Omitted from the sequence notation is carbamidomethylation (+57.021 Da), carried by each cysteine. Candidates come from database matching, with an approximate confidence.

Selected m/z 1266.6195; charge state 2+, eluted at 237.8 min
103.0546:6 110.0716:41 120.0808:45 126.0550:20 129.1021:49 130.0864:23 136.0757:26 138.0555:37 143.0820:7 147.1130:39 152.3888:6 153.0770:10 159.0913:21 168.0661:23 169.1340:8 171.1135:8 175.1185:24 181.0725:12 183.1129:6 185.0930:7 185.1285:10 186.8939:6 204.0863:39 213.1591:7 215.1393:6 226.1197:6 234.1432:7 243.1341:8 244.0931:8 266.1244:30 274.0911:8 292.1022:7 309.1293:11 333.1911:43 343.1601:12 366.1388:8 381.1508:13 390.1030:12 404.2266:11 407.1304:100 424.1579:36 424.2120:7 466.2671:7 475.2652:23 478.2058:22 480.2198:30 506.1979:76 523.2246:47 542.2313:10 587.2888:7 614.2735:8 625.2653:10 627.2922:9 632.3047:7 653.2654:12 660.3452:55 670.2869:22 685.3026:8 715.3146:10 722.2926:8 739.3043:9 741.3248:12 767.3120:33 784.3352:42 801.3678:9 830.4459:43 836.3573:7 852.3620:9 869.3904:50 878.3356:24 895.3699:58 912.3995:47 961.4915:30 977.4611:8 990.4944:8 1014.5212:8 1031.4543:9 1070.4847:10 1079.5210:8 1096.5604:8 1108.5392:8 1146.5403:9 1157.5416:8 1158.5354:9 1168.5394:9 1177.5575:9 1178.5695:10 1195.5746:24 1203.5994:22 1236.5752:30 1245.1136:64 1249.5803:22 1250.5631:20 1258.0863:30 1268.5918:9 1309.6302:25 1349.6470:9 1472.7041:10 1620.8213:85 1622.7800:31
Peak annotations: 110.0716 H immonium | 120.0808 F immonium | 129.1021 y1-H2O | 130.0864 y1-NH3 | 143.0820 int AA | 147.1130 y1 | 153.0770 a1 | 159.0913 W immonium | 171.1135 int GL | 181.0725 b1 | 215.1393 int TL | 226.1197 int QP | 244.0931 int QD | 292.1022 b2-NH3 | 309.1293 b2 | 333.1911 y2 | 343.1601 int QDV | 404.2266 y3 | 407.1304 b3-NH3 | 424.1579 b3 | 475.2652 y4 | 506.1979 b4-NH3 | 523.2246 b4 | 653.2654 b5-NH3 | 660.3452 y6 | 670.2869 b5 | 767.3120 b6-NH3 | 784.3352 b6 | 830.4459 y8 | 895.3699 b7-NH3 | 912.3995 b7 | 961.4915 y9 | 1108.5392 y10 | 1178.5695 y11-NH3 | 1195.5746 y11 | 1258.0863 p-NH3++ | 1309.6302 y12 | 1620.8213 y15
Sequence: [Carbamyl]-HQDVFNQPTLNSFMGLGQAAWK
Chance of being right: 90%
Modified residues: carbamylation on the N-terminus; Chemical formula: C113H166N32O33S; Calculated mass: 2531.2016 Da; Precursor error: +9.0 ppm; Share of listed intensity explained: 57%; Bond coverage: 17 of 21; Source protein: Fumarylacetoacetase (FAH, P16930); Protein's organism: Homo sapiens; Order not shown by the fragments: P8-L10, G15-L16, G17-Q18

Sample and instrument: Derived from Homo sapiens. The sample: material: cell line; strain: KURAMOCHI. Peptides were generated by digestion with trypsin. For these spectra the fragmentation method was HCD.